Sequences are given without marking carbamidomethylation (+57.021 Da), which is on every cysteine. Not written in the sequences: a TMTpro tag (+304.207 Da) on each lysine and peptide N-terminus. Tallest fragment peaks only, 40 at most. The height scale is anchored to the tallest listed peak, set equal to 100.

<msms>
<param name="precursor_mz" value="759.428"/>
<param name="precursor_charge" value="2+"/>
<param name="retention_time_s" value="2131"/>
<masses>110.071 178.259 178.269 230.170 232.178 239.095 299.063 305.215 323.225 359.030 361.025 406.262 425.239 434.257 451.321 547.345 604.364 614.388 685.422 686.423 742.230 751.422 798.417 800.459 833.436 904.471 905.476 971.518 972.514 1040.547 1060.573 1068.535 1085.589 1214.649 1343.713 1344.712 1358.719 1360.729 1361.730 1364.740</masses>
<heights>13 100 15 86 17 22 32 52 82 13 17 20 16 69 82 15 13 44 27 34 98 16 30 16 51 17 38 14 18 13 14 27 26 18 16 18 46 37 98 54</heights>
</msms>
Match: ELGNDAYK
Estimated probability: 99%
Formula: C55[13C]14H110N12[15N]4O21 | Matched intensity: 29% | Bonds covered: 7 of 7 | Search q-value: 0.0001 | Protein match: Stress-induced-phosphoprotein 1 (Stip1, Q60864) | Observed mass: 1516.841 Da
Peak annotations: 451.321: y1 +K, 614.388: y2 +Y, 685.422: y3 +A, 800.459: y4 +D, 971.518: y6 +GN, 434.257: b1 +E, 547.345: b2 +L, 604.364: b3 +G, 833.436: b5 +ND, 904.471: b6 +A, 406.262: a1, 305.215: tag ion

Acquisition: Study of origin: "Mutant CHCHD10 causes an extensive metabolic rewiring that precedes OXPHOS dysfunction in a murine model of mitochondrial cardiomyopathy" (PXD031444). The biological material was derived from Mus musculus. The digesting enzyme was trypsin. The fragmentation method was HCD, and the measurements were made on Orbitrap Fusion Lumos.